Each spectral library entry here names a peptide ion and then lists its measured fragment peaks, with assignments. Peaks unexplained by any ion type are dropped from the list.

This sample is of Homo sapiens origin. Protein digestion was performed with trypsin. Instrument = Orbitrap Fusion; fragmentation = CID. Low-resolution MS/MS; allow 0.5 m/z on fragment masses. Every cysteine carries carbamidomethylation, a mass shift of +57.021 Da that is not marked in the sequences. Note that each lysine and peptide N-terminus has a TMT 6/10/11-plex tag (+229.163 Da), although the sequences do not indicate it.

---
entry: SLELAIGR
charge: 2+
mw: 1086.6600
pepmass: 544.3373
m_z: [215.1, 232.2, 317.2, 345.3, 402.2, 412.3, 416.3, 430.3, 529.3, 530.3, 535.5, 559.3, 560.3, 658.4, 672.3, 673.5, 743.3, 744.4, 913.5]
relInt: [12, 4, 15, 5, 7, 5, 13, 19, 90, 19, 100, 61, 11, 15, 42, 8, 90, 18, 38]
label: ["y2-17", "y2", "b1", "y3", "a2", "b2-18", "y4", "b2", "y5", "y5 isotope", "p-18^2", "b3", "b3 isotope", "y6", "b4", "b4 isotope", "b5", "b5 isotope", "b7"]
Estimated confidence: confident, 99%

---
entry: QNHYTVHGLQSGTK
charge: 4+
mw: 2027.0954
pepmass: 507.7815
m_z: [376.3, 377.4, 470.2, 472.3, 473.3, 477.4, 499.1, 516.3, 534.3, 535.3, 555.5, 584.0, 621.3, 622.4, 640.6]
relInt: [9, 3, 50, 6, 2, 10, 100, 3, 7, 2, 10, 8, 14, 4, 19]
label: ["y1", "y1 isotope", "b10^3", "b2", "b2 isotope", "y2", "b11^3", "y3-18", "y3", "y3 isotope", "b7^2", "b8^2", "y4", "y4 isotope", "b9^2"]
Estimated confidence: confident, 99%

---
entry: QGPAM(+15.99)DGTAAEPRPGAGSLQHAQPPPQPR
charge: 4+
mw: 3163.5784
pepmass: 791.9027
m_z: [631.4, 691.4, 692.5, 759.5, 783.0, 804.2, 819.8, 825.6, 890.9, 1238.1]
relInt: [25, 90, 30, 52, 37, 37, 38, 100, 22, 4]
label: ["y18^3", "y6", "y6 isotope", "b21^3", "b22^3", "b14-18^2", "y7 or y16^2", "b23^3", "y8", "b23^2"]
Estimated confidence: confident, 99%

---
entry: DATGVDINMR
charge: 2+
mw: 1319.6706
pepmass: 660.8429
m_z: [289.3, 345.3, 388.3, 416.4, 516.4, 517.3, 518.4, 533.4, 534.5, 546.5, 574.2, 648.5, 652.0, 673.4, 747.5, 770.4, 788.6, 804.7, 905.4, 976.3, 977.3, 1015.6]
relInt: [2, 13, 3, 7, 4, 7, 1, 80, 12, 5, 11, 7, 28, 7, 2, 3, 100, 10, 10, 16, 4, 12]
label: ["y2-17", "b1", "a2", "b2", "y4-17", "b3", "b3 isotope", "y4", "y4 isotope", "a4", "b4", "y5", "p-18^2", "b5", "y6", "b6-18", "b6", "y7", "y8", "y9", "y9 isotope", "b8"]
Estimated confidence: confident, 99%